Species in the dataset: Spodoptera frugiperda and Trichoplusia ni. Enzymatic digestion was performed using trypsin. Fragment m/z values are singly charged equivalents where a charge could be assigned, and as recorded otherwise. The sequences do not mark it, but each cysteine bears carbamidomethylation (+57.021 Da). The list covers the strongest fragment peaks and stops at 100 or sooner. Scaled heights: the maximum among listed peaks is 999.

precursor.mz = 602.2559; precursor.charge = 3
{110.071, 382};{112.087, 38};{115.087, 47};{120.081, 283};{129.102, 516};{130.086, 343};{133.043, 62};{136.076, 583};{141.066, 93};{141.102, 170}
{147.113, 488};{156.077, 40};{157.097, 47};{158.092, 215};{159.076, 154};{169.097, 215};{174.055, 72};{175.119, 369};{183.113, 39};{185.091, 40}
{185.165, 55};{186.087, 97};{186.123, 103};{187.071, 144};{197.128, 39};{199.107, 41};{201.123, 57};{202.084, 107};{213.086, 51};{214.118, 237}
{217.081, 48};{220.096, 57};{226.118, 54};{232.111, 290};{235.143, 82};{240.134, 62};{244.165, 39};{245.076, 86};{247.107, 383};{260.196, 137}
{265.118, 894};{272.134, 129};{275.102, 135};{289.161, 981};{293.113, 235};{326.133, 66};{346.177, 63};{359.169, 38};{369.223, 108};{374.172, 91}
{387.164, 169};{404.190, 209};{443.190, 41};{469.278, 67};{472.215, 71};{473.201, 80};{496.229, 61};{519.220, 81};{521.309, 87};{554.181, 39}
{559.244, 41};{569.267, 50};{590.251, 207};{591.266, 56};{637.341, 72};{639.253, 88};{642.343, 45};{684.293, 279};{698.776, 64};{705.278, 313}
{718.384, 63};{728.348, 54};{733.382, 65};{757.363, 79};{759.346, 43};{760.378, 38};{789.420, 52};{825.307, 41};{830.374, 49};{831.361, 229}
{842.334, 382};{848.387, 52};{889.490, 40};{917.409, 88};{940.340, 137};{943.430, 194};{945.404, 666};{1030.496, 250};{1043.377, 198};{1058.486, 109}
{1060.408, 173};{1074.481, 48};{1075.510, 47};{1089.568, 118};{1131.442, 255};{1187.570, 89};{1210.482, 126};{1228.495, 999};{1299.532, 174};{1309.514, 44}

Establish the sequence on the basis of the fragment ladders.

Precursor at m/z 602.2559 and 3+, hence neutral mass 1803.746 Da.

y series, read from the C-terminus, starting from water plus a proton (19.018):
y1 175.119: +156.101 = R
y2 289.161: +114.042 = N
y3 404.190: +115.029 = D
y4 519.220: +115.030 = D
y5 590.251: +71.031 = A
y6 705.278: +115.027 = D
y7 842.334: +137.056 = H
y(n) 1060.408: +218.074 = a gap (could be A + M(+15.99), or M + S, in either order)
y(n) 1131.442: +71.034 = A
y(n) 1228.495: +97.053 = P
y(n) 1299.532: +71.037 = A
MH+ exceeds the last y ion by 505.22, corresponding to a gap that this step does not resolve

Together the steps give [505.22]APA[218.074]HDADDNR, with each open stretch written as its mass.

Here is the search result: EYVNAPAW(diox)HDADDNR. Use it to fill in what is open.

EYVN weighs 505.217, for the gap of 505.22.
W(diox) weighs 218.069, for the gap of 218.074.
The peptide's calculated mass is 1803.745 Da.

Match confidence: 0.90
Marked peaks:
| m/z | ion |
|---|---|
| 175.119 | y1 |
| 289.161 | y2 |
| 404.190 | y3 |
| 519.220 | y4 |
| 590.251 | y5 |
| 705.278 | y6 |
| 842.334 | y7 |
| 1060.408 | y8 |
| 1131.442 | y9 |
| 1228.495 | y10 |
| 1299.532 | y11 |
| 293.113 | b2 |
| 158.092 | y1-NH3 |
| 272.134 | y2-NH3 |
| 387.164 | y3-NH3 |
| 825.307 | y7-NH3 |
| 1043.377 | y8-NH3 |
| 1210.482 | y10-H2O |
| 698.776 | y12-NH3 2+ |
| 275.102 | b2-H2O |
| 374.172 | b3-H2O |
| 559.244 | b5-H2O |
| 945.404 | b8-H2O |
| 265.118 | a2 |
| 141.102 | int(AP-CO) |
| 159.076 | int(DA-CO) |
| 169.097 | int(AP) |
| 186.087 | int(NA) |
| 186.123 | int(VN-CO) |
| 187.071 | int(DA) |
| 214.118 | int(VN) |
| 240.134 | int(APA) |
| 639.253 | int(PAW(diox)HD) |
| 110.071 | H immonium |
| 112.087 | R-NH3 immonium |
| 136.076 | Y immonium |